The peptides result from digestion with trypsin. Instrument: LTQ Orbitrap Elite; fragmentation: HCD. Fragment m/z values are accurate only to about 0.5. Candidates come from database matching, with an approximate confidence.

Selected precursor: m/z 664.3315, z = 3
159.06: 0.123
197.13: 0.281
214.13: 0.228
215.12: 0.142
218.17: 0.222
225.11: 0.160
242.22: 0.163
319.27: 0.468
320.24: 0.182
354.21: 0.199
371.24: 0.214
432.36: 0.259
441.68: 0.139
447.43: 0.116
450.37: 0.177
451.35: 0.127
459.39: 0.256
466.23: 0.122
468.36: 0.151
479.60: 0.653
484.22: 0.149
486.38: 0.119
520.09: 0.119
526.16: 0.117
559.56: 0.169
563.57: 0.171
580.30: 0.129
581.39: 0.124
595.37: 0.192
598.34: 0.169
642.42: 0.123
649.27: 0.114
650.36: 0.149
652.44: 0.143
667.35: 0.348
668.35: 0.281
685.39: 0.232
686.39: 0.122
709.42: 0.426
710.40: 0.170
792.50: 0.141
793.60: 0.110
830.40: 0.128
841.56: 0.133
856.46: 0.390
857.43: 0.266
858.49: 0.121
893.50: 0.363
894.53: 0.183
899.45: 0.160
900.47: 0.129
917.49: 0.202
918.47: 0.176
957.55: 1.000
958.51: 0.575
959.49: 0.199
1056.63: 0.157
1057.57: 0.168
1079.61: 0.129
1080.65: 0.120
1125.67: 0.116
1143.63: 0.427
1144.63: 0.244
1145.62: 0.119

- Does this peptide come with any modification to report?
  Yes. Reportable: oxidation on M11.

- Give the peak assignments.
  218.17,y2+ +AK
319.27,y3+ +T
432.36,y4+ +L
595.37,y5+ +Y
709.42,y6+ +N
856.46,y7+ +M(ox)
957.55,y8+ +T
479.60,y8++
1056.63,y9+ +V
1143.63,y10+ +S
242.22,b2+ +QL
371.24,b3+ +E
484.22,b4+ +I
598.34,b5+ +N
685.39,b6+ +S
468.36,b8++ +YS
354.21,b3-NH3+
580.30,b5-H2O+
667.35,b6-H2O+
830.40,b7-H2O+
917.49,b8-H2O+
459.39,b8-H2O++
214.13,a2+
686.39,b6+ isotope
710.40,y6+ isotope
857.43,y7+ isotope
958.51,y8+ isotope
1144.63,y10+ isotope

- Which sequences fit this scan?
  QLEINSYSVTM(ox)NYLTAK, almost certain

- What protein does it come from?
  Uncharacterized protein (Ccel_1698, B8I2Q6, Ruminiclostridium cellulolyticum), residues 74 to 90.

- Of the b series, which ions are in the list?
  b2, b3, b4, b5, b6 and b8.

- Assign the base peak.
  Ion y8+ is the peak at m/z 957.55: the last 8 residues (TMNYLTAK), charge 1+.